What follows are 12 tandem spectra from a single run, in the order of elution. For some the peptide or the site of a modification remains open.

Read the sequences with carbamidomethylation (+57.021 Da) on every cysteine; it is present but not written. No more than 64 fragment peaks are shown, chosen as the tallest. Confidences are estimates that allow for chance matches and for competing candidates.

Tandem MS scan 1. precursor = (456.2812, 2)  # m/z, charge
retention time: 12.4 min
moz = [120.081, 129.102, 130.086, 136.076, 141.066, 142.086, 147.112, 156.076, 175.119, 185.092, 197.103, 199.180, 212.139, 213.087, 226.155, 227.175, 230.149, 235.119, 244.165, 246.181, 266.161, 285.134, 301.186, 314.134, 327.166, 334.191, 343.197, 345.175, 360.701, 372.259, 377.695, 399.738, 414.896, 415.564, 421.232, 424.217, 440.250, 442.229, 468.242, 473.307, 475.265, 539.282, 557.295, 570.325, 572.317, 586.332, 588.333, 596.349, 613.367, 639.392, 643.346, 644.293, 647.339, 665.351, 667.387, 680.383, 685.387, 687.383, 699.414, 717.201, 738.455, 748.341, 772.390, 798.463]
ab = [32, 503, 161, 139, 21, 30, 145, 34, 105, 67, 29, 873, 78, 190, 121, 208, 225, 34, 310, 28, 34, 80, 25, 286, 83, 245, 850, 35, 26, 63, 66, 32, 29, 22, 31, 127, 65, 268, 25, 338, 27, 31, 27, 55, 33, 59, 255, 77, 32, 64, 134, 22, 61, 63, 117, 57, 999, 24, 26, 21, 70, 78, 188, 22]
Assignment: LLPAQIEK - 0.85
Interpreted peaks: y6 at 685.387 | a2 at 199.180 | y6^2+ at 343.197 | y1-H2O at 129.102 | AQIE internal at 442.229 | y5 at 588.333 | y6-H2O^2+ at 334.191 | b2 at 227.175 | y1-NH3 at 130.086 | y1 at 147.112 | y5-H2O at 570.325 | y7^2+ at 399.738 | PAQIE internal at 539.282 | y7 at 798.463

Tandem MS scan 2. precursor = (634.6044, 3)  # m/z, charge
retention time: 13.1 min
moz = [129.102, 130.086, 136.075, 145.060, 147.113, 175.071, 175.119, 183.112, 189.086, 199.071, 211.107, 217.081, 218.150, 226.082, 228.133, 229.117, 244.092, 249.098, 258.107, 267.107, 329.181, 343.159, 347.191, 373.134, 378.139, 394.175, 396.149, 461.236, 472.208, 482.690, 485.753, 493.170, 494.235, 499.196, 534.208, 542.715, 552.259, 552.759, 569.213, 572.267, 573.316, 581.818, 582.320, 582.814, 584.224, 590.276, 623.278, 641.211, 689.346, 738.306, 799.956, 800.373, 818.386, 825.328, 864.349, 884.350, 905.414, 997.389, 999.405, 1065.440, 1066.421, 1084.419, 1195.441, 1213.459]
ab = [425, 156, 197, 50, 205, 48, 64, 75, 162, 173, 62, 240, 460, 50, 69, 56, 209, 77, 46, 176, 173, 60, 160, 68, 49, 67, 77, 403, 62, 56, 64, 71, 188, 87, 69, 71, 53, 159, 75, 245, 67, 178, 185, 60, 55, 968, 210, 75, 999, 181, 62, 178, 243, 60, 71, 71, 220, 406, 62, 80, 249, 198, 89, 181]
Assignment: VQEHEDSGDSEVENEAK - 0.99
Interpreted peaks: y6 at 689.346 | y5 at 590.276 | y2 at 218.150 | y1-H2O at 129.102 | b9 at 997.389 | y4 at 461.236 | b10-H2O at 1066.421 | y5-H2O at 572.267 | y7 at 818.386 | SE internal at 217.081 | y8 at 905.414 | b5 at 623.278 | EN internal at 244.092 | y1 at 147.113 | b10 at 1084.419 | b4 at 494.235 | b6 at 738.306 | b11 at 1213.459 | y7-H2O at 800.373 | EH internal at 267.107 | a3 at 329.181 | SE-H2O internal at 199.071 | SE-CO internal at 189.086 | y3 at 347.191 | y1-NH3 at 130.086 | b11-H2O at 1195.441 | b9^2+ at 499.196 | EH-H2O internal at 249.098 | EHE internal at 396.149 | b10^2+ at 542.715 | b8-H2O at 864.349 | b2 at 228.133 | ENE internal at 373.134 | b2-NH3 at 211.107 | VEN internal at 343.159 | b7 at 825.328 | EV internal at 229.117 | EN-H2O internal at 226.082 | SG internal at 145.060 | EHE-H2O internal at 378.139 | QE internal at 258.107

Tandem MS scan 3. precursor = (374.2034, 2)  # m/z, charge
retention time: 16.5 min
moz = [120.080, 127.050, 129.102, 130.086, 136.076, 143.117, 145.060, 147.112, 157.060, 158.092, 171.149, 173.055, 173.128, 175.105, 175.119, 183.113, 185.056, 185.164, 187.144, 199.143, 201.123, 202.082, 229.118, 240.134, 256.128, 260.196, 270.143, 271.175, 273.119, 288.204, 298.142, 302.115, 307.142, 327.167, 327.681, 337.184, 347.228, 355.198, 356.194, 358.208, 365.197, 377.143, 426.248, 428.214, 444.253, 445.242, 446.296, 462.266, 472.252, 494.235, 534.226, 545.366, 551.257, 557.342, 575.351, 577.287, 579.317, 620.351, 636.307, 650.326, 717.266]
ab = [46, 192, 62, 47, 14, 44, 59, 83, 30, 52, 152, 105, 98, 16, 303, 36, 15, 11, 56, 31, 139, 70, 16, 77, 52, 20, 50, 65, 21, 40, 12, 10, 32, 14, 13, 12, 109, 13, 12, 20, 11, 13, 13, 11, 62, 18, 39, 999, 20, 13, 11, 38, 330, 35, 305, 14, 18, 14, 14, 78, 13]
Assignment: GDLSSIR - 0.85
Interpreted peaks: y4 at 462.266 | y5 at 575.351 | y1 at 175.119 | LS internal at 201.123 | b2 at 173.055 | LS-CO internal at 173.128 | y2-NH3 at 271.175 | y4-H2O at 444.253 | a2 at 145.060 | y1-NH3 at 158.092 | y2 at 288.204 | LS-H2O internal at 183.113 | y5-H2O at 557.342 | y3-NH3 at 358.208 | y4-NH3 at 445.242 | DL internal at 229.118 | p-H2O^2+ at 365.197

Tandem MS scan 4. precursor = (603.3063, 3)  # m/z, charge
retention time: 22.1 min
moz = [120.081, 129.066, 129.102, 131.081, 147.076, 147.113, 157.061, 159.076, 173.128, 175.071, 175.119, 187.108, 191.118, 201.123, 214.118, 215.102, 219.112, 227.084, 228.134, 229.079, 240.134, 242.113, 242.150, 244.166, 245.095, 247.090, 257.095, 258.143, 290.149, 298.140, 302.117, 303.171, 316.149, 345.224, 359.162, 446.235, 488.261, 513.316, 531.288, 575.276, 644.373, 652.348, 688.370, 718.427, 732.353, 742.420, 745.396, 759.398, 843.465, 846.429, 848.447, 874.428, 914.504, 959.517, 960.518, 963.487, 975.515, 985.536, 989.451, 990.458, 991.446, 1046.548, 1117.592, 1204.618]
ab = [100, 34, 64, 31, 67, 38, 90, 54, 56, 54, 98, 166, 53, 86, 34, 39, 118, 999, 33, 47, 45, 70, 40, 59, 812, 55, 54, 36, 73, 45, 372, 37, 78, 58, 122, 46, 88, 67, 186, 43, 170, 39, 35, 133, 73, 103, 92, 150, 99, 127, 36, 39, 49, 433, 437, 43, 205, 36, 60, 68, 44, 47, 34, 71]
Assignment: SSASTAVSAAPTEKEFPK - 0.90
Interpreted peaks: y8 at 975.515 | y6-H2O at 759.398 | imm F at 120.081 | b2-H2O at 157.061 | y8^2+ at 488.261 | y11 at 1204.618 | a2 at 147.076 | y1-H2O at 129.102 | y2 at 244.166 | b2 at 175.071 | y9 at 1046.548 | y12^2+ at 652.348 | y1 at 147.113 | y10 at 1117.592
Likely also present: FAAATGATPIAGR/2 at m/z 602.33, with y1 at 175.119 | b2 at 219.112 | b3 at 290.149 | y5 at 513.316 | y8 at 742.420 | y9 at 843.465 | y10 at 914.504 | y11 at 985.536

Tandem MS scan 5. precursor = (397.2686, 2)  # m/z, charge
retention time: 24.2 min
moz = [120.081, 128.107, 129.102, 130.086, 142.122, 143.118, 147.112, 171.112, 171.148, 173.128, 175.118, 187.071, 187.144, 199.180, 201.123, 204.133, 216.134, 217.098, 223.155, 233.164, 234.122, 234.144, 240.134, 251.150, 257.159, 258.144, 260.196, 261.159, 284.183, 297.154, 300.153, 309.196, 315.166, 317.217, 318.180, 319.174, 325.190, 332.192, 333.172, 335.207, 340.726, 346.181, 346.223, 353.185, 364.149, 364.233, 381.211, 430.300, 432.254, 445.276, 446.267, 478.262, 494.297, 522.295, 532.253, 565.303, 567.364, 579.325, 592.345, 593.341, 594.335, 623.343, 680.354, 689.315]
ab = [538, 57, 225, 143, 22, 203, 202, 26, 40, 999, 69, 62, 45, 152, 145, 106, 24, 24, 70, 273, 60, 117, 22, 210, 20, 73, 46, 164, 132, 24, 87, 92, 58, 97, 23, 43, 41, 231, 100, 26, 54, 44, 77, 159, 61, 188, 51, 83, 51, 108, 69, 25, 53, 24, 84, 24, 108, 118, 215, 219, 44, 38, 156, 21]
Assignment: ILHLLGK - 0.90
Interpreted peaks: y1-H2O at 129.102 | y1 at 147.112 | b3 at 364.233 | a2 at 199.180 | y1-NH3 at 130.086 | y5^2+ at 284.183 | y5 at 567.364 | y2 at 204.133 | y3 at 317.217 | y4 at 430.300 | b3-H2O at 346.223 | y6^2+ at 340.726

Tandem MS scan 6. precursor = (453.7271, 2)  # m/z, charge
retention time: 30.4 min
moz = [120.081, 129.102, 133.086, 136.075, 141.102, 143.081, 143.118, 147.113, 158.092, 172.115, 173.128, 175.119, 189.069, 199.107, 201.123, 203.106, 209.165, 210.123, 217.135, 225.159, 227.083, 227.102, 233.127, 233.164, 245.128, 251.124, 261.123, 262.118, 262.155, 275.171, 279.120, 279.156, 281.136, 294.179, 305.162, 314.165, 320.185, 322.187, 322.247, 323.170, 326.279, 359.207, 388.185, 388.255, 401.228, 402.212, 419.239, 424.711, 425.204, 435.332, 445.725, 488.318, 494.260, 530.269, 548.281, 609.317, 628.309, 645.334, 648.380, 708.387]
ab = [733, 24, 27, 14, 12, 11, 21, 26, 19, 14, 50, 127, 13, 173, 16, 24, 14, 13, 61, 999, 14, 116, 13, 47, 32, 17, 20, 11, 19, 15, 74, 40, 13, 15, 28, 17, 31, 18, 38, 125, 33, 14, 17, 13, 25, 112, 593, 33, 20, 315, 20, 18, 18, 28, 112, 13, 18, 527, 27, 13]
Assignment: MINEFPR - 0.30; alternatively MINEPFR - 0.15
The peaks leave doubt about the order of one residue pair.
Interpreted peaks, taking the likeliest candidate: imm F at 120.081 | y3 at 419.239 | y1 at 175.119 | y4 at 548.281 | y3-NH3 at 402.212 | a2 at 217.135 | b2 at 245.128 | y4-H2O at 530.269 | y3-H2O at 401.228 | y1-NH3 at 158.092

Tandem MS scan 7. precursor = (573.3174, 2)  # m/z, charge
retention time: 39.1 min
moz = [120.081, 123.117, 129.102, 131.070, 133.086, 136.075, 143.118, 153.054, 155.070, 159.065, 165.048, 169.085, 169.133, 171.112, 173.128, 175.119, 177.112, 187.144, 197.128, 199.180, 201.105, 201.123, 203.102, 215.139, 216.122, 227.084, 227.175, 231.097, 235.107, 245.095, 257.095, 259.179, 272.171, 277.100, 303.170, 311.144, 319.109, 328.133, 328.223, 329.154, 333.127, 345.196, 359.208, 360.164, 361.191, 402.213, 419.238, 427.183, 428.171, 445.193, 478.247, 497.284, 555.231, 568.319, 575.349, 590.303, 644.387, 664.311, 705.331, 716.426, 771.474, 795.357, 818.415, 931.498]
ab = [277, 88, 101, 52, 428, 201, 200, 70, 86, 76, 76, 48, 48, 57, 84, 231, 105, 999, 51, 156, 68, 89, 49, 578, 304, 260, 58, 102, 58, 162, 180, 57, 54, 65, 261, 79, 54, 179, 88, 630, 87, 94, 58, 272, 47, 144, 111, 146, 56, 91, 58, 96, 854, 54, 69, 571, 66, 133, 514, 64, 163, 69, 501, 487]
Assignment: TLLLDGNPFR - 0.99
Interpreted peaks: a2 at 187.144 | b2 at 215.139 | y5 at 590.303 | y6 at 705.331 | y7 at 818.415 | y8 at 931.498 | imm F at 120.081 | y1 at 175.119 | y3-NH3 at 402.213 | y3 at 419.238 | b3 at 328.223 | b2-H2O at 197.128

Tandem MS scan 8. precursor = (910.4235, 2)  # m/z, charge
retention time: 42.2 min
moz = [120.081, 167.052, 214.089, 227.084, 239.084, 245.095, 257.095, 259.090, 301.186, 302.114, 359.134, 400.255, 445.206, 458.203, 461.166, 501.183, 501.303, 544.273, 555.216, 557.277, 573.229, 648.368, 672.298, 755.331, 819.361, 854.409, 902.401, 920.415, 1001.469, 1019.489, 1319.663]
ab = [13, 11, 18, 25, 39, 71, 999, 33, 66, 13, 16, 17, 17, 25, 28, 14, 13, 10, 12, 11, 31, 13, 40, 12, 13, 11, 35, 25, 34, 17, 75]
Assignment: not identified

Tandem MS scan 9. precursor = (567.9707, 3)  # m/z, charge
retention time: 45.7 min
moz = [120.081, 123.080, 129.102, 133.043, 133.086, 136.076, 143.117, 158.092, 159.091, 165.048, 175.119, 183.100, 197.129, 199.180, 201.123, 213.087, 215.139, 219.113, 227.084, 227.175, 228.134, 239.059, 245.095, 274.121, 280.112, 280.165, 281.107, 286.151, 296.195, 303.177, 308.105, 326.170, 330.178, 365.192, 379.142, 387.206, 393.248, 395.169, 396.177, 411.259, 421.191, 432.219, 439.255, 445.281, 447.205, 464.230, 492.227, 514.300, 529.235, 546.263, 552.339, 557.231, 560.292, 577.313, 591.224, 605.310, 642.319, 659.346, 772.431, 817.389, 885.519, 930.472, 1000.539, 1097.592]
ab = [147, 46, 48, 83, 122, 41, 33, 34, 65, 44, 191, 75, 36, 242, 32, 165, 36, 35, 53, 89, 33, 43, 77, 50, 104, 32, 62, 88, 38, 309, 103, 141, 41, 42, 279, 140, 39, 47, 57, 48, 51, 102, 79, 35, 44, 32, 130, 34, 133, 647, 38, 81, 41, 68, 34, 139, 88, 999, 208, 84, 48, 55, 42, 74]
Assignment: EAM(+15.99)EARLLLQLQDR - 0.65; alternatively EAM(+15.99)EARLLLLQQDR - 0.20
The peaks leave doubt about the order of one residue pair.
Interpreted peaks, taking the likeliest candidate: y5 at 659.346 | y6 at 772.431 | y1 at 175.119 | y5-NH3 at 642.319 | b7 at 817.389 | b10-H2O^2+ at 577.313 | b8 at 930.472 | y7 at 885.519 | y5^2+ at 330.178 | y1-NH3 at 158.092

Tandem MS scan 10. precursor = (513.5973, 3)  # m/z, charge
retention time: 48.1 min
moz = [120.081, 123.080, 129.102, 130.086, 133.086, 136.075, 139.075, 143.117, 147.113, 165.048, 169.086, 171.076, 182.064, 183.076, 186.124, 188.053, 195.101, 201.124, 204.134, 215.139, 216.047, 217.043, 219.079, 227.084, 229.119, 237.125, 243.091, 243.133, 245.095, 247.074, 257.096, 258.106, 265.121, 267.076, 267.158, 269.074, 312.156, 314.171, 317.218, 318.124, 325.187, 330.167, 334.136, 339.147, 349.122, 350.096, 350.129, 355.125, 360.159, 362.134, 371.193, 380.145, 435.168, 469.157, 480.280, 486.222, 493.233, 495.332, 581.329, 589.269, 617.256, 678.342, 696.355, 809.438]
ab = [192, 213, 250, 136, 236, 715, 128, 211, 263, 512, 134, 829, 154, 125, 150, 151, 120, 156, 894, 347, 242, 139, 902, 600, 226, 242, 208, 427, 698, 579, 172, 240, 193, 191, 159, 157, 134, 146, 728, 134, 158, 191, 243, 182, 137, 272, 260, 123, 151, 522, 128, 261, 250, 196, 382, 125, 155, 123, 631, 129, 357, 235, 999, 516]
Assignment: DMLEAGILDTYLGK - 0.99
Interpreted peaks: y6 at 696.355 | a2 at 219.079 | y2 at 204.134 | y3 at 317.218 | imm Y at 136.075 | y5 at 581.329 | b2 at 247.074 | DTY-H2O internal at 362.134 | y7 at 809.438 | y4 at 480.280 | b6 at 617.256 | y1 at 147.113 | DTY internal at 380.145 | y1-H2O at 129.102 | EAG internal at 258.106 | y6-H2O at 678.342 | LDT internal at 330.167 | b3 at 360.159 | y2-H2O at 186.124 | LEA internal at 314.171 | y1-NH3 at 130.086 | LDT-H2O internal at 312.156 | LEAG internal at 371.193

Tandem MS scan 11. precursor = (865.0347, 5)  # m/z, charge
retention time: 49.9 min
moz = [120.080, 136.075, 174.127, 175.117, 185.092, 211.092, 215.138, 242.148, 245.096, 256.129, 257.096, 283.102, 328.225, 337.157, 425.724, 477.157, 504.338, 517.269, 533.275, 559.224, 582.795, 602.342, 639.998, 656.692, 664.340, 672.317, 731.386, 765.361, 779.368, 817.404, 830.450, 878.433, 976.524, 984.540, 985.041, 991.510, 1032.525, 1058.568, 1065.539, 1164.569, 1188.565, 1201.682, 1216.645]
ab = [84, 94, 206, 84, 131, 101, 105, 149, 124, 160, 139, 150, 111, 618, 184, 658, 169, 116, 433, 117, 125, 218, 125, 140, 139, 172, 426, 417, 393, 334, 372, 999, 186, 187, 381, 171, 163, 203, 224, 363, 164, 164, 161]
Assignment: none found

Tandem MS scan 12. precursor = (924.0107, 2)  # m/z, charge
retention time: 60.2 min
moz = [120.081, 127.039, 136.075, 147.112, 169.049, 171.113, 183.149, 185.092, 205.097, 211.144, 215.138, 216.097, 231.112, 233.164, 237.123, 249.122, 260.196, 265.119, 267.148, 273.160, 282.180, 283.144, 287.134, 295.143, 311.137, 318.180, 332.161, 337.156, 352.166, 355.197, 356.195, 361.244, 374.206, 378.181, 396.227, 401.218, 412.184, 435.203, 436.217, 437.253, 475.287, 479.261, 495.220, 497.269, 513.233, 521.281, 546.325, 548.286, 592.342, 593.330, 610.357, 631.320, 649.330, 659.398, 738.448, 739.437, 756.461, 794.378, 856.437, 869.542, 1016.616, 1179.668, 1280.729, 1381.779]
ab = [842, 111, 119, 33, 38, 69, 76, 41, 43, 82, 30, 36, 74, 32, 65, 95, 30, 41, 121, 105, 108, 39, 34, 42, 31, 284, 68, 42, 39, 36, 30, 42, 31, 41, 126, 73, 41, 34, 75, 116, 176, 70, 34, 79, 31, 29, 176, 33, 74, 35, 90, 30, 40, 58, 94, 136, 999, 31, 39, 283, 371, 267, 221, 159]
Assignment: unidentified

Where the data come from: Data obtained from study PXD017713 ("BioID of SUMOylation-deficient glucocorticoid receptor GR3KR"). This one is from Homo sapiens. Conditions of this sample: strain: Flp-In 293 T-REx; material: cells; genotype: BirA*-GR3KR SUMOylation-deficient glucocorticoid receptor (K277,293,703R), tetracycline-inducible; treatment: vehicle (ethanol); time: 6 h; extract: Strep-Tactin biotin pull-down. Proteolytic enzyme: trypsin. The fragmentation method was HCD, and the measurements were made on LTQ Orbitrap Elite.